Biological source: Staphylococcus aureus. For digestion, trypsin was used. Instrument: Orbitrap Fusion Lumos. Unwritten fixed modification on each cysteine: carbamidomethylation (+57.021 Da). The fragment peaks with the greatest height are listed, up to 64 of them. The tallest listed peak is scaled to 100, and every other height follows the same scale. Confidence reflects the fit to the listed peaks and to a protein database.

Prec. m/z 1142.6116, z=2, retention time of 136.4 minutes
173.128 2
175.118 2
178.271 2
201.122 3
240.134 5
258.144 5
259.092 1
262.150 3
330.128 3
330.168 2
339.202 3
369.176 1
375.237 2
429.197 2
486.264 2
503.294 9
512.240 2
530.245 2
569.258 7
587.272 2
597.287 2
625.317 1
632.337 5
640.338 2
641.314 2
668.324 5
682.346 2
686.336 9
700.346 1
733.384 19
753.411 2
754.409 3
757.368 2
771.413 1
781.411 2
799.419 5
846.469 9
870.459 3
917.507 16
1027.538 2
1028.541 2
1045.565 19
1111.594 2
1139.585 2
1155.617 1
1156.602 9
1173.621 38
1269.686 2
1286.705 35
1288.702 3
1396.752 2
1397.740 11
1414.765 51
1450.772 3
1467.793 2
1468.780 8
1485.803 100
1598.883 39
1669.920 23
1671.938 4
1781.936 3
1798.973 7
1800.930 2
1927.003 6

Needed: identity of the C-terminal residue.
Arginine, i.e. R.

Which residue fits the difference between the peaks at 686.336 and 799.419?
Between the peaks lies a gap of 113.083, matching leucine or isoleucine (L/I), for which the residue mass is 113.084.

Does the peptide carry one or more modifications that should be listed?
No, nothing to report.

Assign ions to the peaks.
| m/z | ion |
|---|---|
| 175.118 | y(1) +R |
| 262.150 | y(2) +S |
| 375.237 | y(3) +L |
| 503.294 | y(4) +Q |
| 632.337 | y(5) +E |
| 733.384 | y(6) +T |
| 846.469 | y(7) +I |
| 917.507 | y(8) +A |
| 1045.565 | y(9) +Q |
| 1173.621 | y(10) +Q |
| 1286.705 | y(11) +L |
| 1414.765 | y(12) +Q |
| 1485.803 | y(13) +A |
| 1598.883 | y(14) +I |
| 1669.920 | y(15) +A |
| 1798.973 | y(16) +E |
| 258.144 | b(3) +GVT |
| 686.336 | b(7) |
| 799.419 | b(8) +I |
| 870.459 | b(9) +A |
| 1111.594 | b(11) +QL |
| 1781.936 | b(17) |
| 1028.541 | y(9)-17 |
| 1155.617 | y(10)-18 |
| 1156.602 | y(10)-17 |
| 1269.686 | y(11)-17 |
| 1396.752 | y(12)-18 |
| 1397.740 | y(12)-17 |
| 1467.793 | y(13)-18 |
| 1468.780 | y(13)-17 |
| 240.134 | b(3)-18 |
| 339.202 | b(4)-18 |
| 597.287 | b(6)-18 |
| 668.324 | b(7)-18 |
| 781.411 | b(8)-18 |
| 173.128 | int(VT-28) |
| 201.122 | int(VT) |
| 259.092 | int(EE) |
| 330.128 | int(EEA) |
| 330.168 | int(TVE) |
| 429.197 | int(VEEA) |

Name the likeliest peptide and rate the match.
GVTVEEAIAQLQQAITEQLSR
Reliability: 99%

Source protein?
Cyclic-di-AMP phosphodiesterase (cdnD, A0A0U1MUE2), residues 637 to 657 (other genes whose proteins hold it: 7).

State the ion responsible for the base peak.
m/z 1485.803 corresponds to y(13), i.e. the last 13 residues (AQLQQAITEQLSR), charge 1+.

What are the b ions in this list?
b3, b7, b8, b9, b11 and b17.

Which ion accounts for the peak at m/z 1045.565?
m/z 1045.565: y(9), the last 9 residues (QAITEQLSR), charge 1+.